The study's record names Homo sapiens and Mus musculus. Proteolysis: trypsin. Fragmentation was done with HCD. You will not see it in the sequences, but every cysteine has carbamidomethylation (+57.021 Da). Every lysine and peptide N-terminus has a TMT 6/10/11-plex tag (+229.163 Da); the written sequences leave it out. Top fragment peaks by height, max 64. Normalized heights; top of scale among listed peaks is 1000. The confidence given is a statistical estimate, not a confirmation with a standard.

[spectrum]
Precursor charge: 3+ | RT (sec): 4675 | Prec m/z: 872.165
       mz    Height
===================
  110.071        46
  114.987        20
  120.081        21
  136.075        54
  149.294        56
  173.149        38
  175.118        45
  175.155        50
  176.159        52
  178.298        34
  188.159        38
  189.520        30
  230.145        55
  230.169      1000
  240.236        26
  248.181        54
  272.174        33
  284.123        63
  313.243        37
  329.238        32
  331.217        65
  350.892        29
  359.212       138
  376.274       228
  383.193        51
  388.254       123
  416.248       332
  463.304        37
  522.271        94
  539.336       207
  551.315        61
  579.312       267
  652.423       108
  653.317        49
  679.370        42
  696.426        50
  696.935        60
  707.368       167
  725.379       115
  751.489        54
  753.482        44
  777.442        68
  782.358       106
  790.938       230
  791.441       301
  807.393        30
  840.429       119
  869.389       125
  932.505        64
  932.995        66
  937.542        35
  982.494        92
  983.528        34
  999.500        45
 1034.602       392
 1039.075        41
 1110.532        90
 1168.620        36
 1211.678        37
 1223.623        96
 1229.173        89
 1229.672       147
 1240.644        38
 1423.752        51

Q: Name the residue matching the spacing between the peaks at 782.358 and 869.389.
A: The spacing comes out at 87.031. That corresponds to serine (S), residue mass 87.032.

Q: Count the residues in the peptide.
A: Residue count: 16.

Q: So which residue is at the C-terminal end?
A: Lysine, i.e. K.

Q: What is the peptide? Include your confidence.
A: EYMESLQLKPGEVIYK [99%]

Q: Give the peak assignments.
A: 136.08 Imm-Y, 230.17 intact tag, 284.12 internal PGE, 331.22 a1, 359.21 b1, 376.27 y1, 383.19 internal PGEV, 522.27 b2, 539.34 y2, 652.42 y3, 653.32 b3, 696.43 y8^2+, 751.49 y4, 782.36 b4, 790.94 b9^2+, 791.44 b9^2+ iso1, 869.39 b5, 932.51 b12^2+, 937.54 y6, 1034.60 y7, 1110.53 b7, 1223.62 b8

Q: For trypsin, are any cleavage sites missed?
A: None were missed.

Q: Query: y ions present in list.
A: y1, y2, y3, y4, y6, y7 and y8.

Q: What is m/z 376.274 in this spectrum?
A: m/z 376.274 is labelled y1, which refers to the last residue (K), charge 1+.

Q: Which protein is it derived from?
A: Palmitoyltransferase ZDHHC7 (ZDHHC7, Q9NXF8, Homo sapiens), residues 116 to 131; number of other genes with the same peptide: 1.